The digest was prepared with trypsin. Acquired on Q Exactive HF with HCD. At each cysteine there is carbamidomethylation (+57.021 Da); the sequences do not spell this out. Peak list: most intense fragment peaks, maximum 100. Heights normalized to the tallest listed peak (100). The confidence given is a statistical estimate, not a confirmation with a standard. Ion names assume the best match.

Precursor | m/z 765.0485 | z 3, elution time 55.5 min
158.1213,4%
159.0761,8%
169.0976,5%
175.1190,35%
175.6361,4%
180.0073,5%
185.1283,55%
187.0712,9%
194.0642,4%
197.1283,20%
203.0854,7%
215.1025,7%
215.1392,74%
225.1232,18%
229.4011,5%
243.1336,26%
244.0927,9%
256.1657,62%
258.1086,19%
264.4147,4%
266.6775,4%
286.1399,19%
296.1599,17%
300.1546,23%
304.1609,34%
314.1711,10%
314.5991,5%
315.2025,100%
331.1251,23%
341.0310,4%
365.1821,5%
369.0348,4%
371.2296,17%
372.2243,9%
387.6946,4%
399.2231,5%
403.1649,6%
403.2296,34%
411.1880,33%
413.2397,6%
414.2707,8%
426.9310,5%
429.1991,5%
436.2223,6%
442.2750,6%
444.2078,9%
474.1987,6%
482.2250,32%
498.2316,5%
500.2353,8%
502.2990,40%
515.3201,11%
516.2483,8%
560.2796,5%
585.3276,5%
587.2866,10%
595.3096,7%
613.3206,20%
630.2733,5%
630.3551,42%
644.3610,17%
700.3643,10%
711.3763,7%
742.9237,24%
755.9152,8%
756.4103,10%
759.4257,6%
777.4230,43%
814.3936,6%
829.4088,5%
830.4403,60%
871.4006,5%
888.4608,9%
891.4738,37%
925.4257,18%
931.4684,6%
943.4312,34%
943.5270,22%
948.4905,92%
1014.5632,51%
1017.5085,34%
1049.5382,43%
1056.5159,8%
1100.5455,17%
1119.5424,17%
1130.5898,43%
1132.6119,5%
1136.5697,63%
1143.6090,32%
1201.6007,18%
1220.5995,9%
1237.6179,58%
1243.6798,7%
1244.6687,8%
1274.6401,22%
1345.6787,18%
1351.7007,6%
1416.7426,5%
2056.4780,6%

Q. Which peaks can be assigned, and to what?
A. internal TG = 159.0761; y1 = 175.1190; internal LA = 185.1283; internal AD = 187.0712; a2 = 215.1392; b2-18 = 225.1232; b2 = 243.1336; internal NE = 244.0927; internal ADA = 258.1086; b3-18 = 296.1599; internal LAD = 300.1546; y2 = 304.1609; b3 = 314.1711; internal SNE = 331.1251; y3 = 403.2296; b4-18 = 411.1880; b4 = 429.1991; internal LSNE = 444.2078; b5-18 = 482.2250; b5 = 500.2353; y4 = 502.2990; y10-17(2+) = 560.2796; a6 = 585.3276; b6-18 = 595.3096; b6 = 613.3206; y5 = 630.3551; y6 = 777.4230; b8 = 814.3936; y7 = 891.4738; b9-18 = 925.4257; y8-17 = 931.4684; b9 = 943.4312; y8 = 948.4905; y9 = 1049.5382; b10 = 1056.5159; y10-17 = 1119.5424; y10 = 1136.5697; y11-17 = 1220.5995; y11 = 1237.6179

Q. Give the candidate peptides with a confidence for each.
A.
- ELADALSNELTSTGNFQVVER (confidence 99%)

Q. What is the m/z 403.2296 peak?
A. The peak at m/z 403.2296 comes from y3, that is, the last 3 residues (VER), charge 1+.

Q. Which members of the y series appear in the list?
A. y1, y2, y3, y4, y5, y6, y7, y8, y9, y10 and y11.

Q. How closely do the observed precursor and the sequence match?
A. Since the calculated m/z is 765.0484, the error works out to +0.1 ppm.